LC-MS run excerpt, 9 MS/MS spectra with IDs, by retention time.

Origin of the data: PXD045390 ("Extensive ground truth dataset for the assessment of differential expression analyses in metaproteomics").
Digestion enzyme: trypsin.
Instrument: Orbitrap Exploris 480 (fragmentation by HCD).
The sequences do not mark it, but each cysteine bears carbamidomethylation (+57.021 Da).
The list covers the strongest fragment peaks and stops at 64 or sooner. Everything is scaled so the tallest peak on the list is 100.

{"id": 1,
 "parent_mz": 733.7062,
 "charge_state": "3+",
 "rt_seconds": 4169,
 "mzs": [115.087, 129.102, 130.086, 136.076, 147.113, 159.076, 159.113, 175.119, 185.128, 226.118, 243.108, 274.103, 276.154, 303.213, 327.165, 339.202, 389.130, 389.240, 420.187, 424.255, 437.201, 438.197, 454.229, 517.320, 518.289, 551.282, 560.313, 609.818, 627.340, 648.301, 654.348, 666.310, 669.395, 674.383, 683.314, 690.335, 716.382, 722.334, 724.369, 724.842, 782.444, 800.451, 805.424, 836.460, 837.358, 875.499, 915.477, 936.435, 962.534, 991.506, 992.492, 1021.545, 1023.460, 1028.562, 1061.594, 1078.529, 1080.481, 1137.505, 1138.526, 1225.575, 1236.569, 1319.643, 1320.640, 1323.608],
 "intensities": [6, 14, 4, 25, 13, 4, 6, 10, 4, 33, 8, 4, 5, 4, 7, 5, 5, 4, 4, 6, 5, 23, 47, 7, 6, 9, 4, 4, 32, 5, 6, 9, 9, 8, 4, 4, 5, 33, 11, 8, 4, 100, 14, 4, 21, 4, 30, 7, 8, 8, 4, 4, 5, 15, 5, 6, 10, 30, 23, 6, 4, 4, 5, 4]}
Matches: {"KLKDNIYSVGGSVDPEDAYK with an M+1 precursor": "strong"}
Intensity explained: 26% | Cleavages seen: 9 of 19
Ion assignments: 722.334 y6, 1137.505 y11, 136.076 imm Y, 837.358 y7, 129.102 y1-H2O, 147.113 y1, 1080.481 y10, 962.534 b8, 936.435 y8, 1061.594 b9, 1023.460 y9, 875.499 b7, 130.086 y1-NH3, 1323.608 y13, 1236.569 y12

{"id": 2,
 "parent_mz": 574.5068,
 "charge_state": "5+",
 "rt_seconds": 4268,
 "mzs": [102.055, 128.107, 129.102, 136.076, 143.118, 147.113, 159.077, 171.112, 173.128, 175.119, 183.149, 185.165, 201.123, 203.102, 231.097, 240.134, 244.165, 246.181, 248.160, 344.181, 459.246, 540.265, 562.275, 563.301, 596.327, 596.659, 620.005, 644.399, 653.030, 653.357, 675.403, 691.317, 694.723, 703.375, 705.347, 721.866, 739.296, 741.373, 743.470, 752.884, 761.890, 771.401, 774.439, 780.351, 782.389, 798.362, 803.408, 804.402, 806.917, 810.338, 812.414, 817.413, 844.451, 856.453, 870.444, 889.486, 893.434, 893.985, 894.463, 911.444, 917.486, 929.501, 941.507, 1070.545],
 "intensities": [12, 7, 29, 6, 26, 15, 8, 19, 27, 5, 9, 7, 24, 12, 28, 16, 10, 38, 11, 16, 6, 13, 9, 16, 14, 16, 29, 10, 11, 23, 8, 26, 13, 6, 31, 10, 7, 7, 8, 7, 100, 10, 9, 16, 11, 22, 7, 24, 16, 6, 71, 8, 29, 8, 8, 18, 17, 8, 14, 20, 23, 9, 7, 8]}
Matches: {"EKPQEGEIVAVGSGARDESGKVVALDVK with an M+1 precursor": "strong"}
Intensity explained: 33% | Cleavages seen: 9 of 27 | Protein match: Co-chaperonin GroES (groES, B5ZRD7) | Residues: 36-63
Ion assignments: 246.181 y2, 129.102 y1-H2O, 844.451 y17(2+), 620.005 y19(3+), 798.362 b7, 911.444 b8, 893.434 b8-H2O, 344.181 y3-NH3, 596.659 y18(3+) M+1, 240.134 b2-H2O, 563.301 y17(3+), 780.351 b7-H2O, 147.113 y1, 596.327 y18(3+), 102.055 a1, 653.030 y20(3+), 644.399 y6, 929.501 y19(2+), 743.470 y7, 893.985 y18(2+)

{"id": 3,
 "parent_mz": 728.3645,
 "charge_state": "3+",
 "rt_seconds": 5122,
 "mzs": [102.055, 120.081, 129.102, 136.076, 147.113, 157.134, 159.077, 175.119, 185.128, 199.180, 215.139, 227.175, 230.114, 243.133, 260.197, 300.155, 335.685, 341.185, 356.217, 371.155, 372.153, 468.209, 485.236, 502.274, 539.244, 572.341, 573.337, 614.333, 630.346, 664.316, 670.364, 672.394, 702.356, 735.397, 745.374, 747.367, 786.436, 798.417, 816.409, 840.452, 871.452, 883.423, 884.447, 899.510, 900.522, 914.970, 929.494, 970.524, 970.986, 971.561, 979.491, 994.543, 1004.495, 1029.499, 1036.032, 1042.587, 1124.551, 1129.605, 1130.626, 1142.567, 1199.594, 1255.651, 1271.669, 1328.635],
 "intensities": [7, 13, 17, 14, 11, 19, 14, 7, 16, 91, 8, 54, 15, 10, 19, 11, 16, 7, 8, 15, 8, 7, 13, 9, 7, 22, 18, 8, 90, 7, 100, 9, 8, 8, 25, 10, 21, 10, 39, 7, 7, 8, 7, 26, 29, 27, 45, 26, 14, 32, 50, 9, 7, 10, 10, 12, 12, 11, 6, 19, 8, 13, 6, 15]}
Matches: {"SAAPQEDALSLAETQPAGNVGR with an M+1 precursor": "strong"}
Intensity explained: 15% | Cleavages seen: 7 of 21
Ion assignments: 670.364 y7, 335.685 y7(2+), 230.114 b3, 159.077 b2, 798.417 y8, 502.274 y5, 883.423 b9, 102.055 imm E, 175.119 y1

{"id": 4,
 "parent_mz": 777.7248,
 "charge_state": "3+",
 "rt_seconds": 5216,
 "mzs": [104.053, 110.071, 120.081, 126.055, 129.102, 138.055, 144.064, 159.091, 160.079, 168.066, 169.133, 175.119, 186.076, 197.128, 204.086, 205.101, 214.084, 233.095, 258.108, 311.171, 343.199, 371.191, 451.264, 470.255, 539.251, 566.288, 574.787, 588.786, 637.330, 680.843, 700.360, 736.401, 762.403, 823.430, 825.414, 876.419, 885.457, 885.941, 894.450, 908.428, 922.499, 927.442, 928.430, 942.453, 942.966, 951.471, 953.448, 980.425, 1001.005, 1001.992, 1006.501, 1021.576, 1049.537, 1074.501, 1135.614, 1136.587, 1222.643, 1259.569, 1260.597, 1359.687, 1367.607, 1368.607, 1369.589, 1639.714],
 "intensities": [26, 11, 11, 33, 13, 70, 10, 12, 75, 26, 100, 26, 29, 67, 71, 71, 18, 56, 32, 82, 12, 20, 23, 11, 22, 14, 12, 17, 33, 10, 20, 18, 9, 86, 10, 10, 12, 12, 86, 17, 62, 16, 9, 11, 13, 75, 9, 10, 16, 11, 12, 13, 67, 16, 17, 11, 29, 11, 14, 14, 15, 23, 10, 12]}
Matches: {"MTPVNPTTEHSNVVSVADYIR with an M+1 precursor": "very strong"}
Intensity explained: 57% | Cleavages seen: 14 of 20
Ion assignments: 169.133 int(PV-CO), 894.450 y16(2+), 823.430 y7, 311.171 int(PVN), 951.471 y17(2+), 205.101 a2, 197.128 int(PV), 1049.537 y19(2+), 922.499 y8, 233.095 b2, 637.330 y5, 1222.643 y11, 175.119 y1, 104.053 imm M, 451.264 y3, 736.401 y6, 1135.614 y10, 1001.005 y18(2+), 566.288 y4, 942.966 y17-NH3(2+), 1021.576 y9, 885.941 y16-NH3(2+), 110.071 imm H, 953.448 b9-H2O

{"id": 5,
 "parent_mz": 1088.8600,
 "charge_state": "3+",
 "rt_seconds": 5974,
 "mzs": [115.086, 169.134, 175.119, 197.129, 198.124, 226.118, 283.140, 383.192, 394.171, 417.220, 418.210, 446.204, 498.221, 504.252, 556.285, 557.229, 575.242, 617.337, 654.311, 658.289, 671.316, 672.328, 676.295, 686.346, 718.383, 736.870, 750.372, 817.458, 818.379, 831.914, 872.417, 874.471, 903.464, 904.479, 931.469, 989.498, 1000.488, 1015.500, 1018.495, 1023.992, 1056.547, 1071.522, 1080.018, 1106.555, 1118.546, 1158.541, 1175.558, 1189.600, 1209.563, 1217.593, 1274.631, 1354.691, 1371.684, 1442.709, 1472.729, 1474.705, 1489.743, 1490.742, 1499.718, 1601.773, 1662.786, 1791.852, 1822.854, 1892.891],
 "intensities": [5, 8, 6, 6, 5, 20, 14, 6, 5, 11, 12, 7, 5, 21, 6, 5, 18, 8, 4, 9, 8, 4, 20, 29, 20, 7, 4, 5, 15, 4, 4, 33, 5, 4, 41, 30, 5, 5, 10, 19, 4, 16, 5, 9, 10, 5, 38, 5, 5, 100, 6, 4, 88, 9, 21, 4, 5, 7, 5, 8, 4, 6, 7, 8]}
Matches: {"LAYAHDFISAQPQGYETPVGEN(deam)GVTLSGGQR with an M+1 precursor": "strong"}
Intensity explained: 86% | Cleavages seen: 22 of 30
Ion assignments: 1217.593 b11, 1371.684 y14, 931.469 b8, 1175.558 y12, 874.471 y9, 989.498 y10, 686.346 y14(2+), 1472.729 y15, 504.252 y5, 226.118 int(QP), 718.383 y7, 676.295 int(PQGYET), 1023.992 y20(2+), 575.242 int(PQGYE), 1071.522 b10-H2O, 818.379 b7, 283.140 int(PQG), 417.220 y4, 1118.546 y11, 1018.495 b9, 1442.709 b13, 1601.773 y16, 617.337 y6, 671.316 b6, 1892.891 b17, 169.134 int(PV-CO), 736.870 y15(2+), 446.204 int(PQGY), 175.119 y1, 197.129 int(PV), 1791.852 b16, 556.285 b5, 1274.631 y13, 383.192 int(PVGE), 817.458 y8, 1189.600 a11, 1158.541 y12-NH3, 1499.718 b14, 498.221 int(PVGEN(deam)), 1000.488 b9-H2O, 198.124 int(QP-CO), 1662.786 b15, 750.372 b14(2+)

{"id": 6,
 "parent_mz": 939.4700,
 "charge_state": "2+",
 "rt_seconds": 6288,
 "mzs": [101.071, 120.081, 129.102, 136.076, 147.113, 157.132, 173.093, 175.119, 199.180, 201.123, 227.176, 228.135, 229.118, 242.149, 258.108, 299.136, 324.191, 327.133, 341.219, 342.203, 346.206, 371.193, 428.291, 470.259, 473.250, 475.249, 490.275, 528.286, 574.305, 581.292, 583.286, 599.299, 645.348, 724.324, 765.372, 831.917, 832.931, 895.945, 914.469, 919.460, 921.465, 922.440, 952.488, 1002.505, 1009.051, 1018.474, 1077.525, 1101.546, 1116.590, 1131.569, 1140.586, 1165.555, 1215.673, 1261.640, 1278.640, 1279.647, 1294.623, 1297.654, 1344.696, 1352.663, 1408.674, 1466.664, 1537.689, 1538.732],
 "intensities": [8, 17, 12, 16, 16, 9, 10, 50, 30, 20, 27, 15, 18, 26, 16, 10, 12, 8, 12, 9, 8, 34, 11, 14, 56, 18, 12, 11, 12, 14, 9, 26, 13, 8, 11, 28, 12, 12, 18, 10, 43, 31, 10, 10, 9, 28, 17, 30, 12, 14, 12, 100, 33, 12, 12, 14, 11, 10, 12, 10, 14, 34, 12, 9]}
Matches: {"EVLQELPM(ox)EFAVEAQK with an M+1 precursor": "very strong"}
Intensity explained: 36% | Cleavages seen: 10 of 15
Ion assignments: 1165.555 y10, 921.465 y8, 371.193 int(LQE), 599.299 b5, 201.123 a2, 229.118 b2, 475.249 y4, 120.081 imm F, 147.113 y1, 581.292 b5-H2O, 470.259 b4, 1279.647 y11 M+1, 645.348 y6, 324.191 b3-H2O, 129.102 y1-H2O, 341.219 int(VLQ), 1278.640 y11, 583.286 y10(2+), 342.203 b3, 346.206 y3, 101.071 imm Q

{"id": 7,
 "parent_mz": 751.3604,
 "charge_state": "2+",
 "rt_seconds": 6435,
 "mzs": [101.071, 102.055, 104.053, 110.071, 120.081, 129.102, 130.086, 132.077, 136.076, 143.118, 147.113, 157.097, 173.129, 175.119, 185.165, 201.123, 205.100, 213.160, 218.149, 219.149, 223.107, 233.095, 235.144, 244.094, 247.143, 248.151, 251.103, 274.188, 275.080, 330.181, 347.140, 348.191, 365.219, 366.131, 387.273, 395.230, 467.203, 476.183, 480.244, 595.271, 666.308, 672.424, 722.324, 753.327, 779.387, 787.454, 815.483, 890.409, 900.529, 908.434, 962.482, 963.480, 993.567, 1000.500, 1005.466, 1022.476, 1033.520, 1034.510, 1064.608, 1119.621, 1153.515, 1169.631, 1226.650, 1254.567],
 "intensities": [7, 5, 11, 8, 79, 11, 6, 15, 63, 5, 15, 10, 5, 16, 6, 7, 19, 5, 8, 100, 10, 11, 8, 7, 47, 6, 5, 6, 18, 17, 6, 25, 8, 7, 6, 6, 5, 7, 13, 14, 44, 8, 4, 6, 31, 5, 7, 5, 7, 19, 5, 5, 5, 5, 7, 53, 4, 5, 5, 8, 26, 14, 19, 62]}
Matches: {"FVTMNEIADDFAK with an M+1 precursor": "very strong"}
Intensity explained: 66% | Cleavages seen: 11 of 12
Ion assignments: 219.149 a2, 120.081 imm F, 1254.567 y11, 1022.476 y9, 247.143 b2, 666.308 y6, 779.387 y7, 1153.515 y10, 348.191 b3, 205.100 int(TM-CO), 908.434 y8, 330.181 b3-H2O, 147.113 y1, 595.271 y5, 480.244 y4, 104.053 imm M, 129.102 y1-H2O, 233.095 int(TM), 218.149 y2, 365.219 y3, 244.094 int(NE), 201.123 y2-NH3, 476.183 int(TMNE), 130.086 y1-NH3, 347.140 int(TMN), 102.055 imm E

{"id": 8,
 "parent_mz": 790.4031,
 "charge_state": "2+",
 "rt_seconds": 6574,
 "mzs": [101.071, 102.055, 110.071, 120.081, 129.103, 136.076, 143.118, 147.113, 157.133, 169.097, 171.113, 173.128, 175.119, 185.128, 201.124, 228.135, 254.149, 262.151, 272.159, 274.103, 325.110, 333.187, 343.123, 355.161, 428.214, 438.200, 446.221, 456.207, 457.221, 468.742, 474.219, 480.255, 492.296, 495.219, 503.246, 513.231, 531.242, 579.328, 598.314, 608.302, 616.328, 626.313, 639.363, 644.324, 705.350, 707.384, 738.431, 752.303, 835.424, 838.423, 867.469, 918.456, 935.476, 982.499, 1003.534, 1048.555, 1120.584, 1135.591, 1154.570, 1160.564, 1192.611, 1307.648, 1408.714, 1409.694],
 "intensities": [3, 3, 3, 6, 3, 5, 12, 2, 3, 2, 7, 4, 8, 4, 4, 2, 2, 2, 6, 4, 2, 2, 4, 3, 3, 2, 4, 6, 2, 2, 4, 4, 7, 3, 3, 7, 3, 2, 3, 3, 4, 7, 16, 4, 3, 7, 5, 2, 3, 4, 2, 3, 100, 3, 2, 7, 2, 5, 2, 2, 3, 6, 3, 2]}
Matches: {"GITN(deam)GSIPMGAVFASR with an M+1 precursor": "strong"}
Intensity explained: 65% | Cleavages seen: 13 of 15 | Protein match: Omega-amino acid:pyruvate transaminase (opaA, Q1M444) | Residues: 287-302
Ion assignments: 935.476 y9, 143.118 a2, 175.119 y1, 171.113 b2, 513.231 b6-H2O, 1048.555 y10, 626.313 b7-H2O, 707.384 y7, 1307.648 y13, 120.081 imm F, 272.159 b3, 1135.591 y11, 201.124 int(SI), 480.255 y4, 644.324 b7, 616.328 a7, 173.128 int(SI-CO), 838.423 y8, 274.103 int(TN(deam)G), 531.242 b6, 503.246 a6, 1192.611 y12, 918.456 y9-NH3, 254.149 b3-H2O, 333.187 y3, 228.135 int(GAV), 262.151 y2, 579.328 y5

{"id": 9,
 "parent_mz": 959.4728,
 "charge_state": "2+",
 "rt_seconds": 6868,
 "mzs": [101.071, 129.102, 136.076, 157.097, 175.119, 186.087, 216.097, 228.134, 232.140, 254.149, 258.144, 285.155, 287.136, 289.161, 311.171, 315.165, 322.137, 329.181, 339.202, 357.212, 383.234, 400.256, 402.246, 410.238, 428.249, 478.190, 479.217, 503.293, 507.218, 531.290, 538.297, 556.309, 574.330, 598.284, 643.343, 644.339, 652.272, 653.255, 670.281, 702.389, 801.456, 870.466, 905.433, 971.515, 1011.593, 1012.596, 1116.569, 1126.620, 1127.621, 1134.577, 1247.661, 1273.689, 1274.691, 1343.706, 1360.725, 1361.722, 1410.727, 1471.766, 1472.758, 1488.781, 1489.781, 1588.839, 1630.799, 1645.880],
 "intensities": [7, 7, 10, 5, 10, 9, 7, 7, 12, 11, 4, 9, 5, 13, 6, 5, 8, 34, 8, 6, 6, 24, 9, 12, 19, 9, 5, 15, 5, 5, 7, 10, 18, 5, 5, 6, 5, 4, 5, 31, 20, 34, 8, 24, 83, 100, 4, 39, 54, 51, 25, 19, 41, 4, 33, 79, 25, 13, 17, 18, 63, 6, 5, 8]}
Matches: {"GQTGYYIYTPLELADGR with an M+1 precursor": "very strong"}
Intensity explained: 22% | Cleavages seen: 10 of 16
Ion assignments: 1134.577 y10, 870.466 y8, 1410.727 y12, 1247.661 y11, 971.515 y9, 232.140 y2, 136.076 imm Y, 175.119 y1, 186.087 b2, 322.137 int(TGY), 101.071 imm Q, 1630.799 y14, 531.290 y5, 507.218 b5, 652.272 b6-H2O, 670.281 b6, 287.136 b3, 1116.569 y10-H2O, 653.255 b6-NH3